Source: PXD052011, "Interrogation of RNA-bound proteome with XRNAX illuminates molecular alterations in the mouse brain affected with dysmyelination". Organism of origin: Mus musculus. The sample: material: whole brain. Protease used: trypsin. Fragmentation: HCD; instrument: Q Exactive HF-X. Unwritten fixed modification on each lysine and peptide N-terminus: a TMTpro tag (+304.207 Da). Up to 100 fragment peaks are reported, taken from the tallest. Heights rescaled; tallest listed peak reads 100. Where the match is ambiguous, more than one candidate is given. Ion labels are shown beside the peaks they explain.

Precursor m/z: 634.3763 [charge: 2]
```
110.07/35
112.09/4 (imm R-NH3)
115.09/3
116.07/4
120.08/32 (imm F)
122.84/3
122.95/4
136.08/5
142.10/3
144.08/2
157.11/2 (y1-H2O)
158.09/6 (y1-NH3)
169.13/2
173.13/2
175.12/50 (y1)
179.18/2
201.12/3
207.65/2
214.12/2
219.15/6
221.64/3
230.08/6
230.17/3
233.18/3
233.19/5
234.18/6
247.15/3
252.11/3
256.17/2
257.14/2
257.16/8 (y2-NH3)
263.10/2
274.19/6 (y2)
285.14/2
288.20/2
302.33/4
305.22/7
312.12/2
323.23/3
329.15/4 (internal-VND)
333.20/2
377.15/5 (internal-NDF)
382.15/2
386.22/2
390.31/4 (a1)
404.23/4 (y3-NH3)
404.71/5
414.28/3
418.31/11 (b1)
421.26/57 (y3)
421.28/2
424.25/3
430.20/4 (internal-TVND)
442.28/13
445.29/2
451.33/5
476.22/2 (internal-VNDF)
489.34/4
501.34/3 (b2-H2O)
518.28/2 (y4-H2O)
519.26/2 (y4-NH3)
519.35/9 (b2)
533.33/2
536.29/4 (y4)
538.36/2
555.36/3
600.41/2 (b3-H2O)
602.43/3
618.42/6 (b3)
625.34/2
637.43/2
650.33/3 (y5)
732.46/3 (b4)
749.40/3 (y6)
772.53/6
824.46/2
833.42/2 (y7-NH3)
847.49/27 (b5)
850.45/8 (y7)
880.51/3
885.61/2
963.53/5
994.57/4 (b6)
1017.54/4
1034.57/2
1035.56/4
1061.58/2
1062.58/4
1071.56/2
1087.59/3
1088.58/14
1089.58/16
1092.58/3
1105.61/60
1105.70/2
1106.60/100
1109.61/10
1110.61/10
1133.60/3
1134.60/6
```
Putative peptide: LTVNDFVR - 0.99
Mods: only the fixed ones; Calculated monoisotopic mass: 1266.7257 Da; Precursor error: +9.8 ppm; Explained intensity: 38%; Backbone bonds with an ion: 7 of 7; Measured neutral mass: 1266.738 Da; Order taken from the database: none